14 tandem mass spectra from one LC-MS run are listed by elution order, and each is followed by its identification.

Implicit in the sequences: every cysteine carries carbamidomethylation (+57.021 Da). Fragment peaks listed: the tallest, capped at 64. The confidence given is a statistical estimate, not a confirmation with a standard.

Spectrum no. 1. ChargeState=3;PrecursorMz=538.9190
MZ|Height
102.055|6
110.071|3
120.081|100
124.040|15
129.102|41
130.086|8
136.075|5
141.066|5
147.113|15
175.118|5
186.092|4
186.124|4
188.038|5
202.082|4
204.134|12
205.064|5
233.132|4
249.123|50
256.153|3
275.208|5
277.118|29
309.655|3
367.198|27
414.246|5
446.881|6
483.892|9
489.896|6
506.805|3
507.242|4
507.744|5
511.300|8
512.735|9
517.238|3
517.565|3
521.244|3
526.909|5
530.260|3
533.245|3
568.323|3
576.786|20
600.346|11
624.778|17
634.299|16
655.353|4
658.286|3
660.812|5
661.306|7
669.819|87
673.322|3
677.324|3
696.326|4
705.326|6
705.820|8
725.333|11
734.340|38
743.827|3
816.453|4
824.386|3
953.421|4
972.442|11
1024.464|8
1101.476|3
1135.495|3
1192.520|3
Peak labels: y1+ at 147.113, y2+ at 204.134, y3+ at 367.198, y7+ at 824.386, y9+ at 1024.464, y9++ at 512.735, y10++ at 576.786, y11++ at 634.299, y12++ at 669.819, y12+++ at 446.881, y13++ at 734.340, y13+++ at 489.896, b2+ at 277.118, b11++ at 624.778, y1-H2O+ at 129.102, y1-NH3+ at 130.086, y2-H2O+ at 186.124, y12-H2O++ at 660.812, y12-NH3++ at 661.306, y13-H2O++ at 725.333, a2+ at 249.123, precursor-NH3+++ at 533.245, imm. E at 102.055, imm. F at 120.081, imm. Y at 136.075
Proposed sequence: FEADKAEREGDYGK, 0.99

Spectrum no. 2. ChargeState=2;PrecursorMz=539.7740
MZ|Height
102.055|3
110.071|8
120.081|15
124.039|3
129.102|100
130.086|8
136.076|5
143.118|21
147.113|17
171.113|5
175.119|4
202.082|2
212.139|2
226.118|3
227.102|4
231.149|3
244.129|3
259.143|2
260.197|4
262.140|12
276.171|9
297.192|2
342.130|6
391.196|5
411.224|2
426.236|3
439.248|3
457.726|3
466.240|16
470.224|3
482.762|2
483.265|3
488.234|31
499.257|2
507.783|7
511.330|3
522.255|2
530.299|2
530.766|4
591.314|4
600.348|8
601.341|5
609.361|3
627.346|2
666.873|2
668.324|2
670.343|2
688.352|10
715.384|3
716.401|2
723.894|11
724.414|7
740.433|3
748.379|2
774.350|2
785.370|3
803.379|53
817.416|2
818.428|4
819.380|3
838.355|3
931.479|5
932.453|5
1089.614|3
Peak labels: y1+ at 147.113, y2+ at 262.140, y4+ at 488.234, y6+ at 688.352, y7+ at 803.379, y8+ at 931.479, y8++ at 466.240, b2+ at 276.171, b3+ at 391.196, b5+ at 591.314, b7+ at 817.416, y1-H2O+ at 129.102, y1-NH3+ at 130.086, y2-H2O+ at 244.129, y4-H2O+ at 470.224, y7-H2O+ at 785.370, y8-NH3++ at 457.726, b2-NH3+ at 259.143, precursor-H2O++ at 530.766, int PE at 227.102, int PED at 342.130, imm. E at 102.055, imm. F at 120.081
Proposed sequence: FKDSLPEDK, 0.99

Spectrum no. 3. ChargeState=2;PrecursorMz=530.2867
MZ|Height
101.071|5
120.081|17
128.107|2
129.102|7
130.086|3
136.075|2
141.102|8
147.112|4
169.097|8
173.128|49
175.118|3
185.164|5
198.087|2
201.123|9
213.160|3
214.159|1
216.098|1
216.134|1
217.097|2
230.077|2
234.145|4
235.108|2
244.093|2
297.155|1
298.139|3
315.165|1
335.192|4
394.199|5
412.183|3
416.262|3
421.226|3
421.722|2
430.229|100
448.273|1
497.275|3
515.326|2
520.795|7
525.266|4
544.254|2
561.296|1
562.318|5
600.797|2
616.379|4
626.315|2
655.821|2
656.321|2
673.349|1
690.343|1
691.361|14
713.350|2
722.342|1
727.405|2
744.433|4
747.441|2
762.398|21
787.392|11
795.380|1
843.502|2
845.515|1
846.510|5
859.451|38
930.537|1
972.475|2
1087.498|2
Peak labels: y1+ at 147.112, y2+ at 234.145, y3+ at 335.192, y4+ at 448.273, y5+ at 562.318, y6+ at 691.361, y7+ at 762.398, y8+ at 859.451, y8++ at 430.229, b2+ at 201.123, y1-H2O+ at 129.102, y1-NH3+ at 130.086, y2-H2O+ at 216.134, y6-H2O+ at 673.349, y8-H2O++ at 421.226, a2+ at 173.128, int PA-CO at 141.102, int PA at 169.097, int EN at 244.093, int PAE at 298.139, int PAEN at 412.183, int PAENI at 525.266, int PAENIT at 626.315
Proposed sequence: SIPAENITSK, 0.99
Probably mixed in: QSVQTVGAIR [z=2] - y1+ at 175.118, b2+ at 216.098, b3+ at 315.165, y4+ at 416.262, y5+ at 515.326, y6+ at 616.379, y7+ at 744.433, y8+ at 843.502, y9+ at 930.537

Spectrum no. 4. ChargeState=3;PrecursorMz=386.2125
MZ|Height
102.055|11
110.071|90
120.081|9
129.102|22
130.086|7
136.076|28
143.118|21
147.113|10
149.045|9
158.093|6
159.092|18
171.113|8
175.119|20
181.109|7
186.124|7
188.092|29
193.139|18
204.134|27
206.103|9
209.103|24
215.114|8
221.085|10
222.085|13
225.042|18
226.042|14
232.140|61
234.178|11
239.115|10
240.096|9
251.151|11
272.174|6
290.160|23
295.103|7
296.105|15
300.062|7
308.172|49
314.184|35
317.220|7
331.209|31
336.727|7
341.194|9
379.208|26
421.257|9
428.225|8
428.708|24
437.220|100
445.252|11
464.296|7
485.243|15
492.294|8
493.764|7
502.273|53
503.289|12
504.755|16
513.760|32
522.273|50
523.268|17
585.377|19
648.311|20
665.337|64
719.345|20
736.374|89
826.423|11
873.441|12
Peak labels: y1+ at 175.119, y2+ at 232.140, y3+ at 331.209, y4+ at 445.252, y5+ at 502.273, y6+ at 665.337, y7+ at 736.374, y8+ at 873.441, y8++ at 437.220, y9++ at 493.764, y10++ at 522.273, b2+ at 171.113, b4+ at 421.257, b5+ at 492.294, b8+ at 826.423, y1-NH3+ at 158.093, y2-NH3+ at 215.114, y3-NH3+ at 314.184, y4-NH3+ at 428.225, y5-NH3+ at 485.243, y6-NH3+ at 648.311, y7-NH3+ at 719.345, y8-NH3++ at 428.708, y10-NH3++ at 513.760, a2+ at 143.118, a5+ at 464.296, int HA-CO at 181.109, int HA at 209.103, int IH at 251.151, int GIH at 308.172, int GIHA at 379.208, imm. H at 110.071, imm. Y at 136.076
Proposed sequence: LGIHAYGNVGR, 0.99

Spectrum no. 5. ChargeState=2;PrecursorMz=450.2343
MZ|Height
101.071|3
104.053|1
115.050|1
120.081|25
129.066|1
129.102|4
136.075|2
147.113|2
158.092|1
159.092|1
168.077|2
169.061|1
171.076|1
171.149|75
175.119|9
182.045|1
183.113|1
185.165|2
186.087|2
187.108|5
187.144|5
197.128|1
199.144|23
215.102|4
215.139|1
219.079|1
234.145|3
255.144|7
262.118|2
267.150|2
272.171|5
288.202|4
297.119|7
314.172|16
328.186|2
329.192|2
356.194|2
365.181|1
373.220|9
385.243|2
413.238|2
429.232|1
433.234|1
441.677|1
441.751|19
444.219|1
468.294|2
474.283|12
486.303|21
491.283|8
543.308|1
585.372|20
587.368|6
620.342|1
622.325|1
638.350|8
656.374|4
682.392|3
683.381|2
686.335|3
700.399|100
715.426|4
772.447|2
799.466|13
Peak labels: y1+ at 147.113, y2+ at 234.145, y5+ at 491.283, y6+ at 638.350, b2+ at 115.050, b3+ at 262.118, y1-H2O+ at 129.102, y6-H2O+ at 620.342, imm. F at 120.081
Proposed sequence: GGFFGTVSK, 0.90
Probably mixed in: VVDVLTPR [z=2] - y1+ at 175.119, b2+ at 199.144, y2+ at 272.171, b3+ at 314.172, y3+ at 373.220, b4+ at 413.238, y4+ at 486.303, y5+ at 585.372, y6+ at 700.399, y7+ at 799.466

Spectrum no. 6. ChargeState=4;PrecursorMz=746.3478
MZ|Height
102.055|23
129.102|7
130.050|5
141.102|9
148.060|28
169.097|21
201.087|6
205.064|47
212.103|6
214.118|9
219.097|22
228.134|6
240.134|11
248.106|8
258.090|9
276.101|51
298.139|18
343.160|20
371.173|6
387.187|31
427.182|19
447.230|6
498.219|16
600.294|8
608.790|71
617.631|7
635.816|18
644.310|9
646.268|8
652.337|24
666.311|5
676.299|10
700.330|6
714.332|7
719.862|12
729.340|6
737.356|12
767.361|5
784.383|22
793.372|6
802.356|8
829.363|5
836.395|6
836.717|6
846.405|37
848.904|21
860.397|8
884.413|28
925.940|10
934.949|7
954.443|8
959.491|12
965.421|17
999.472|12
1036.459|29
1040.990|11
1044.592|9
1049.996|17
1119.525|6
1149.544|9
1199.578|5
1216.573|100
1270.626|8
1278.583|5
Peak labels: y1+ at 148.060, y2+ at 219.097, y4+ at 387.187, b6+ at 600.294, b7+ at 729.340, b12+ at 1199.578, b13+ at 1270.626, b13++ at 635.816, b15++ at 719.862, b16++ at 784.383, b17++ at 848.904, b19++ at 934.949, b20++ at 999.472, b21++ at 1049.996, b21+++ at 700.330, y1-H2O+ at 130.050, y2-H2O+ at 201.087, b19-H2O++ at 925.940, b21-H2O++ at 1040.990, int AAA at 214.118, int APA at 240.134, int EAP at 298.139, int AAAE at 343.160, int PAEE at 427.182, int PAEEA at 498.219, imm. E at 102.055
Proposed sequence: KAAEEAEKAAAEAPAEEATETPAEEAPAAE, 0.90
Probably mixed in: M(ox)GAPCIGINDSGGAR [z=2] - b2+ at 205.064, b3+ at 276.101, y5+ at 447.230, b6+ at 646.268, y7+ at 676.299, y9+ at 846.405, y10+ at 959.491, y11+ at 1119.525, y12+ at 1216.573

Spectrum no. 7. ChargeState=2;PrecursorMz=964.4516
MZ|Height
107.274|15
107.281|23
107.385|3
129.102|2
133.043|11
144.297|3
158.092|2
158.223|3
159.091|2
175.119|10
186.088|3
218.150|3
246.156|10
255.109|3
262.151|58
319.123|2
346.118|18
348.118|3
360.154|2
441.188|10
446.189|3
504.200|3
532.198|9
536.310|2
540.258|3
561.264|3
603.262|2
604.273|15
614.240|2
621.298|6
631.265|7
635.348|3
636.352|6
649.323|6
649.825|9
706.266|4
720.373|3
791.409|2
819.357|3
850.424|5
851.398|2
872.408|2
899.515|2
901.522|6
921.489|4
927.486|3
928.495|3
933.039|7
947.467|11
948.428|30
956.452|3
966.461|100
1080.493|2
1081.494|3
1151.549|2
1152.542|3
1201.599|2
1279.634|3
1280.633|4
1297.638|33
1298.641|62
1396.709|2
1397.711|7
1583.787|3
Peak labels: y2+ at 218.150, y9+ at 927.486, y13+ at 1297.638, y13++ at 649.323, y14+ at 1396.709, b2+ at 186.088, b3+ at 346.118, b4+ at 532.198, b5+ at 631.265, y1-H2O+ at 129.102, y13-H2O+ at 1279.634, b5-NH3+ at 614.240, a2+ at 158.092, a4+ at 504.200, imm. C(cam) at 133.043, imm. W at 159.091, y13++ iso1 at 649.825, y9+ iso1 at 928.495, y13-H2O+ iso1 at 1280.633
Proposed sequence: NACWVPGTDHASIATEAK, 0.90

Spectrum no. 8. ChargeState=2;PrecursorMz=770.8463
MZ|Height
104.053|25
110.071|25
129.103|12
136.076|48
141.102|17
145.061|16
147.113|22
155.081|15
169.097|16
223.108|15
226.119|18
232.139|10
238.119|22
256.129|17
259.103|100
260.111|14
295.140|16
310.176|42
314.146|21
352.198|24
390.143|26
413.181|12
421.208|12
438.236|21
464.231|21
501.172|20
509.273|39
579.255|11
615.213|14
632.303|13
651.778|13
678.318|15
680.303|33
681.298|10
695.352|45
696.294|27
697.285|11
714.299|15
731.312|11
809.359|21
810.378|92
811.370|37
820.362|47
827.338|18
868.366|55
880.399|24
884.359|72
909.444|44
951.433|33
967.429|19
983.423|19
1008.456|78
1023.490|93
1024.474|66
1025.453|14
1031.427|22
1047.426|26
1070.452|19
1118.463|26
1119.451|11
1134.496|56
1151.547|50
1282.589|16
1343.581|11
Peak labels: y1+ at 147.113, y2+ at 310.176, y3+ at 438.236, y4+ at 509.273, y5+ at 695.352, y6+ at 810.378, y7+ at 909.444, y8+ at 1023.490, y9+ at 1151.547, y10+ at 1282.589, b2+ at 145.061, b3+ at 259.103, b4+ at 390.143, b7+ at 731.312, y1-H2O+ at 129.103, y3-NH3+ at 421.208, b5-NH3+ at 501.172, b6-NH3+ at 615.213, imm. M at 104.053, imm. Y at 136.076
Proposed sequence: SGNMQNVDWAQYK, 0.99
Probably mixed in: TLHPDNMAAGPASYGM(ox)TDTMGR [z=3] - y2+ at 232.139, b3+ at 352.198, y4+ at 464.231, y5+ at 579.255, b6+ at 678.318, y6+ at 680.303, b7+ at 809.359, y7+ at 827.338, b8+ at 880.399, y8+ at 884.359, b9+ at 951.433, b10+ at 1008.456, y9+ at 1047.426

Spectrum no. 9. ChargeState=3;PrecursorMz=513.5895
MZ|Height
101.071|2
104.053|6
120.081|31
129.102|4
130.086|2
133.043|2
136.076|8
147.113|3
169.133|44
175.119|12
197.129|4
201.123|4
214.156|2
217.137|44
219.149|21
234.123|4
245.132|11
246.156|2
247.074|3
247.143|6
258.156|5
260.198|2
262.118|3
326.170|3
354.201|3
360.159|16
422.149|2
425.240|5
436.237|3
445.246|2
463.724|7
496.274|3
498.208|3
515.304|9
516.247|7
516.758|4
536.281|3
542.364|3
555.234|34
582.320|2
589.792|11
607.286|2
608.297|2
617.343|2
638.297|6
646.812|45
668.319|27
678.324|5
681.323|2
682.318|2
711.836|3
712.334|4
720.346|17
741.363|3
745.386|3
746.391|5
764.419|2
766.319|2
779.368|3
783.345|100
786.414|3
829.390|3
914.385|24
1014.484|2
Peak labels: y1+ at 175.119, y4+ at 515.304, y4++ at 258.156, y7++ at 436.237, y9++ at 589.792, y10++ at 646.812, y11++ at 720.346, b2+ at 247.143, y6-NH3+ at 741.363, y8-NH3+ at 1014.484, y10-NH3++ at 638.297, y11-NH3++ at 711.836, a2+ at 219.149, int NFC at 422.149, imm. Q at 101.071, imm. F at 120.081, imm. C(cam) at 133.043, y11-NH3++ iso1 at 712.334
Proposed sequence: VFNFCIQDSPRR, 0.99
Probably mixed in: LMDIGCYR [z=2] - b2+ at 245.132, b3+ at 360.159, y4+ at 555.234, y5+ at 668.319, y6+ at 783.345, y7+ at 914.385

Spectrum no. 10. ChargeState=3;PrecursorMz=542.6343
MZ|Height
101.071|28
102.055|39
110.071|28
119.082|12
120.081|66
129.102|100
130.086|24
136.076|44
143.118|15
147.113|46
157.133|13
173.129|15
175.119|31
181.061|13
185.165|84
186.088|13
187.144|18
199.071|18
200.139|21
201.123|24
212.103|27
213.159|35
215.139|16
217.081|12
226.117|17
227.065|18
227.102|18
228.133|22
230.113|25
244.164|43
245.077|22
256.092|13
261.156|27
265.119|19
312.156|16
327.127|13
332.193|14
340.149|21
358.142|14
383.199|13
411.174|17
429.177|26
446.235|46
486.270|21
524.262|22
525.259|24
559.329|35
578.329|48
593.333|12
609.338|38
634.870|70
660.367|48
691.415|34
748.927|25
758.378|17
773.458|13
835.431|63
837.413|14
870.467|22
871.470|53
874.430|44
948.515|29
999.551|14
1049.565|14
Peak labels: y1+ at 147.113, y2+ at 261.156, y3+ at 332.193, y4+ at 446.235, y6+ at 660.367, y7+ at 773.458, y9+ at 999.551, y10++ at 578.329, y11++ at 634.870, y12++ at 691.415, y13++ at 748.927, b2+ at 245.077, y1-H2O+ at 129.102, y1-NH3+ at 130.086, b2-H2O+ at 227.065, b3-H2O+ at 340.149, b5-H2O+ at 609.338, b7-H2O+ at 835.431, b8-H2O+ at 948.515, b9-H2O+ at 1049.565, a1+ at 102.055, a2+ at 217.081
Proposed sequence: EDILRPELTLNANK, 0.99

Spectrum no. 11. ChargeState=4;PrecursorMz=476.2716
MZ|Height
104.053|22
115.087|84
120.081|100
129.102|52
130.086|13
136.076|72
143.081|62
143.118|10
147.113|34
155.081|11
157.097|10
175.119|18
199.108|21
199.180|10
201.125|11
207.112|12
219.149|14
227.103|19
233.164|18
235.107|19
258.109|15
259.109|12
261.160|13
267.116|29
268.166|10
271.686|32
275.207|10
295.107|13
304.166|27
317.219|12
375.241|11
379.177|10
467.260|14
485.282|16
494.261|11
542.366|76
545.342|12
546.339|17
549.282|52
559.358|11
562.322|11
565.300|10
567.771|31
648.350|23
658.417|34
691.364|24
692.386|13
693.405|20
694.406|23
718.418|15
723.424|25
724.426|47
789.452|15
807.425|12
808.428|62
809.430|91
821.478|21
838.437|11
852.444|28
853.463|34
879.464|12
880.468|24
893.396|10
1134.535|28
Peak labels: y1+ at 147.113, y2+ at 275.207, y5+ at 542.366, y5++ at 271.686, b10+ at 1134.535, b10++ at 567.771, y1-H2O+ at 129.102, y1-NH3+ at 130.086, int IPG at 268.166, imm. M at 104.053, imm. F at 120.081
Proposed sequence: IQFREMASNGLIPGIKK, 0.90

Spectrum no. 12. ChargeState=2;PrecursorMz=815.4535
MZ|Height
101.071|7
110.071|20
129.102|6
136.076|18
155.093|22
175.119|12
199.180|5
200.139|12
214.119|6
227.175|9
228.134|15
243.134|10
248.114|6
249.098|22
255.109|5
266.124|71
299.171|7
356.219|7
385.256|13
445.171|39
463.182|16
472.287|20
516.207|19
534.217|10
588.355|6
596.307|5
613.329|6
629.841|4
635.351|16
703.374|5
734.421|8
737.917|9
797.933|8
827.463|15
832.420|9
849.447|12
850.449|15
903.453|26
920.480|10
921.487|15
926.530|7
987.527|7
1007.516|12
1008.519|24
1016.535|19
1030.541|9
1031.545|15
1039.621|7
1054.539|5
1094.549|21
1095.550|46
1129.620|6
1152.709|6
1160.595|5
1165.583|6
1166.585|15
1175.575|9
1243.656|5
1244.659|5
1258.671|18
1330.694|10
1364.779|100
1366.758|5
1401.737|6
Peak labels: y1+ at 175.119, y7+ at 827.463, y8+ at 926.530, y9+ at 1039.621, y10+ at 1152.709, y12+ at 1364.779, b2+ at 266.124, y13-H2O++ at 737.917, b2-H2O+ at 248.114, b2-NH3+ at 249.098, imm. Q at 101.071, imm. H at 110.071
Proposed sequence: HQPDIIVPEIEAIR, 0.90
Probably mixed in: NLASNLIAEDGSVGIR [z=2] - b2+ at 228.134, b3+ at 299.171, b6+ at 613.329, y7+ at 703.374, y8+ at 832.420, y9+ at 903.453, y10+ at 1016.535, y11+ at 1129.620, y12+ at 1243.656, y13+ at 1330.694, y14+ at 1401.737

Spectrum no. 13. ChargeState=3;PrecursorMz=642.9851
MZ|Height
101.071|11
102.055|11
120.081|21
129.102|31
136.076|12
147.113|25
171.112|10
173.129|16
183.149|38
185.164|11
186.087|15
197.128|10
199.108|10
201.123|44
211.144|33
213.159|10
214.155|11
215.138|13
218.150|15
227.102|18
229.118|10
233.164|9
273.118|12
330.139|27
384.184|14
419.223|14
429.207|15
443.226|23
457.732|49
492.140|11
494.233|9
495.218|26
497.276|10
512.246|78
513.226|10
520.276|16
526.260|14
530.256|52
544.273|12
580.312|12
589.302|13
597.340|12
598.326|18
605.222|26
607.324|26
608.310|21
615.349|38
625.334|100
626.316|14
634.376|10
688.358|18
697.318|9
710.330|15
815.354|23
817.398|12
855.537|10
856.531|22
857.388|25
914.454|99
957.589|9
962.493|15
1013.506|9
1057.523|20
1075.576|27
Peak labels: y1+ at 147.113, y2+ at 218.150, y6+ at 589.302, y7+ at 688.358, y8+ at 817.398, y9+ at 914.454, y9++ at 457.732, b4+ at 492.140, b5+ at 605.222, b7+ at 815.354, b9+ at 1013.506, y1-H2O+ at 129.102, y2-NH3+ at 201.123, imm. E at 102.055
Proposed sequence: M(ox)DNDIPLVVPEVNAADAK, 0.99

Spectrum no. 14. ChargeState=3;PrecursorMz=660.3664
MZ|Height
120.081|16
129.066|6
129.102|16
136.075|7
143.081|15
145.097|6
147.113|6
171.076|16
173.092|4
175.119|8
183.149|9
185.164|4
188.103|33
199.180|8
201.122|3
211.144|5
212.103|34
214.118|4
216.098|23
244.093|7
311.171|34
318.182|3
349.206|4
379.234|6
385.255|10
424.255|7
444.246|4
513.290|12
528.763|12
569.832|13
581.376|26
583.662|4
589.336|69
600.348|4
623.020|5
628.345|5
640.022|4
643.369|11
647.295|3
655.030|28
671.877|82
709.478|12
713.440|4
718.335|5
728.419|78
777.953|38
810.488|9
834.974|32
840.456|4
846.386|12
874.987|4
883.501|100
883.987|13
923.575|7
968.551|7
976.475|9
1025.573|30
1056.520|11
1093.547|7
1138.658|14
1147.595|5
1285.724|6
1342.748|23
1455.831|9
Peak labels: y1+ at 147.113, y4+ at 444.246, y8+ at 846.386, y10+ at 1056.520, y10++ at 528.763, b5+ at 600.348, b6++ at 349.206, b7+ at 810.488, b8+ at 923.575, y1-H2O+ at 129.102, imm. F at 120.081
Proposed sequence: NFKPLPLIPIDEASPAEK, 0.90
Probably mixed in: NTPNVIGFLGGSDKPVPLR [z=3] - y1+ at 175.119, b2+ at 216.098, y3+ at 385.255, y5+ at 581.376, y9+ at 968.551, y10+ at 1025.573, y11+ at 1138.658, y12+ at 1285.724, y13+ at 1342.748, y14+ at 1455.831

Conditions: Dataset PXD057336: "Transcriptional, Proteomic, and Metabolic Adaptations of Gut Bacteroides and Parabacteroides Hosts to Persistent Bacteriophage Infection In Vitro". The digestion used trypsin. Run on Orbitrap Exploris 480, fragmented with HCD.